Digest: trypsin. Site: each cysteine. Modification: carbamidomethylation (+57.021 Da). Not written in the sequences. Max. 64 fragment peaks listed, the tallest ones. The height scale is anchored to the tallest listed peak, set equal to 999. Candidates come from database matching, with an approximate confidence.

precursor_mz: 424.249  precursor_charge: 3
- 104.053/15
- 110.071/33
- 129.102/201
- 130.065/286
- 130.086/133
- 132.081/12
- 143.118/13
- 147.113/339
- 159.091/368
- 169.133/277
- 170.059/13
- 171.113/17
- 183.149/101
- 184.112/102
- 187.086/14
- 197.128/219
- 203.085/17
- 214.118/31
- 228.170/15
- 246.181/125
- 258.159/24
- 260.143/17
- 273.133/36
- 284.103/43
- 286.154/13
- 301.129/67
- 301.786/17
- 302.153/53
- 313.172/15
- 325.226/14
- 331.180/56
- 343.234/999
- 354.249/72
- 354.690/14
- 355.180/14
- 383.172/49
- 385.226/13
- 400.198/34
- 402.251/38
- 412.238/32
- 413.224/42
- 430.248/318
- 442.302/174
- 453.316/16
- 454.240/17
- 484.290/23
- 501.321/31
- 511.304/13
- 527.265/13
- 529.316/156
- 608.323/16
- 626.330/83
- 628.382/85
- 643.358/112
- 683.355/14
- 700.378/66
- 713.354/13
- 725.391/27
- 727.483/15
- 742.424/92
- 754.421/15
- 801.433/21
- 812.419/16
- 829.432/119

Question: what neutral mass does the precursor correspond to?
M = (m/z − 1.00728) × 3 = 1269.725 Da.

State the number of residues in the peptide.
It has 11 residues.

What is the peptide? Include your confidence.
KMAVVNWVPVK
ID confidence: 0.99
Close rivals: none close

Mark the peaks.
104.053 imm. M | 129.102 y(1)-H2O | 130.086 y(1)-NH3 | 143.118 internal AV-CO | 147.113 y(1) | 159.091 imm. W | 169.133 internal VP-CO | 171.113 internal AV | 197.128 internal VP | 203.085 internal MA | 214.118 internal VN | 228.170 y(2)-H2O | 246.181 y(2) | 258.159 internal WV-CO | 260.143 b(2) | 273.133 internal NW-CO | 286.154 internal WV | 301.129 internal NW | 302.153 internal MAV | 313.172 b(3)-H2O | 331.180 b(3) | 343.234 y(3) | 400.198 internal VNW | 402.251 a(4) | 412.238 b(4)-H2O | 413.224 b(4)-NH3 | 430.248 b(4) | 442.302 y(4) | 501.321 a(5) | 511.304 b(5)-H2O | 529.316 b(5) | 626.330 b(6)-NH3 | 628.382 y(5) | 643.358 b(6) | 725.391 y(6)-NH3 | 742.424 y(6) | 812.419 b(7)-NH3 | 829.432 b(7)

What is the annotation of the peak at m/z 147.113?
m/z 147.113 represents y(1), namely the last residue (K), charge 1+.

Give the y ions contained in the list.
y1, y2, y3, y4, y5 and y6.

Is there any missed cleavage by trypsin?
Missed sites: 1, after K1.

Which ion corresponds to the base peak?
m/z 343.234 corresponds to y(3), i.e. the last 3 residues (PVK), charge 1+.